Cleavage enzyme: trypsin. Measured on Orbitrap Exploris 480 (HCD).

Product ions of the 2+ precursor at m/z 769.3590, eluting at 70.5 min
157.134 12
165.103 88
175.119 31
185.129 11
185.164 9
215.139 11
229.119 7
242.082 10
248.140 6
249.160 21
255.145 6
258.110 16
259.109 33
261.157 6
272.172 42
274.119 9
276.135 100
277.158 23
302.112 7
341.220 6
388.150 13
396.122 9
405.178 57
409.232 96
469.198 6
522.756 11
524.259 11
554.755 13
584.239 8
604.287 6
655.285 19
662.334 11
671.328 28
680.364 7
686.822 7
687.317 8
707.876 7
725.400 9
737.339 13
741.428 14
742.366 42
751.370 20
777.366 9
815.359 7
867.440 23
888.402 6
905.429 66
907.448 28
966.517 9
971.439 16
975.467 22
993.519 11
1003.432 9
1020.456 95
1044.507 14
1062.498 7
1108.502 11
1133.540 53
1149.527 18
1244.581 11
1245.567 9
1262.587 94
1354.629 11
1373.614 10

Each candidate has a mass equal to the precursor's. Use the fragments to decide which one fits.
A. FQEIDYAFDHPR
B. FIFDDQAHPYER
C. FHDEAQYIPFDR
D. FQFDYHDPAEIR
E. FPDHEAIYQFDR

Best fit: A

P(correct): 99%
Peaks accounted for: 175.12 = y1 | 229.12 = internal ID | 248.14 = a2 | 255.15 = y2-NH3 | 258.11 = internal QE | 259.11 = b2-NH3 | 272.17 = y2 | 276.14 = b2 | 388.15 = b3-NH3 | 405.18 = b3 | 409.23 = y3 | 524.26 = y4 | 671.33 = y5 | 686.82 = y11-H2O^2 | 687.32 = y11-NH3^2 | 742.37 = y6 | 888.40 = y7-NH3 | 905.43 = y7 | 1003.43 = y8-NH3 | 1020.46 = y8 | 1133.54 = y9 | 1244.58 = y10-H2O | 1245.57 = y10-NH3 | 1262.59 = y10 | 1373.61 = y11-NH3
Probably co-isolated: IASGDEVVLAC[Carbamidomethyl]YGGK (2+, m/z 769.88): 185.13 = b2 | 261.16 = y3 | 655.29 = y6 | 867.44 = y8 | 1354.63 = y13